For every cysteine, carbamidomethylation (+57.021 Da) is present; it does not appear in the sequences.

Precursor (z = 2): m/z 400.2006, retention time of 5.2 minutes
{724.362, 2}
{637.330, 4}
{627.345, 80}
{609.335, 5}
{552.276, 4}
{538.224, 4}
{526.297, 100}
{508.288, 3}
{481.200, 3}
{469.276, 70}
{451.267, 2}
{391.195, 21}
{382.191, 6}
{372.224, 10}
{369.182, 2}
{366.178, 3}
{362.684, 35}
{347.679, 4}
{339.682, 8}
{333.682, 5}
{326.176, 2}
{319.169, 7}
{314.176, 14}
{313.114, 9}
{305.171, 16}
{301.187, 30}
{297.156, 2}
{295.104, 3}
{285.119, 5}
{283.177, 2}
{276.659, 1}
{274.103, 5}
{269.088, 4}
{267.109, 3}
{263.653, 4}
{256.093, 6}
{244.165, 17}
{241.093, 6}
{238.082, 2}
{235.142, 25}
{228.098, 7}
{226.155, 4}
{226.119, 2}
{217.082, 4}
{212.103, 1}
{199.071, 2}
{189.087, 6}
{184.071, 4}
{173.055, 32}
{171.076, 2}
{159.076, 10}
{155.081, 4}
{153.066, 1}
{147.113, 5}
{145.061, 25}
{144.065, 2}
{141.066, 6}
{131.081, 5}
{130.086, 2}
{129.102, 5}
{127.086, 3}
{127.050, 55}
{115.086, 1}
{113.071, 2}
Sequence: GDTGPAGPK
Conf.: 0.99
Modified residues: none
Chemical formula: C33H54N10O13
Precursor error: -0.7 ppm
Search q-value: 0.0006
From protein: Collagen alpha-1(I) chain (Col1a1, P02454)
Residues: 267-275
Measured neutral mass: 798.387 Da
Peak labels:
y1 147.113
y2 244.165
y3 301.187
y4 372.224
y5 469.276
y5++ 235.142
y6 526.297
y6++ 263.653
y7 627.345
y7++ 314.176
b2 173.055
b3 274.103
y1-H2O 129.102
y1-NH3 130.086
y2-H2O 226.155
y3-H2O 283.177
y7-H2O 609.335
y7-H2O++ 305.171
y8-H2O 724.362
y8-H2O++ 362.684
b3-H2O 256.093
b4-H2O 313.114
b6-H2O 481.200
b7-H2O 538.224
a2 145.061
prec-H2O++ 391.195
internal GP-CO 127.086
internal TG-CO 131.081
internal TG-H2O 141.066
internal GP 155.081
internal TG 159.076
internal DT-CO 189.087
internal DT-H2O 199.071
internal DT 217.082
internal GPA 226.119

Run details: Species sampled: Rattus norvegicus. Experimental condition: material: decellularized polycaprolactone fiber reinforced biotube. Peptides were produced with trypsin as the protease. Run on Orbitrap Fusion, fragmented with HCD.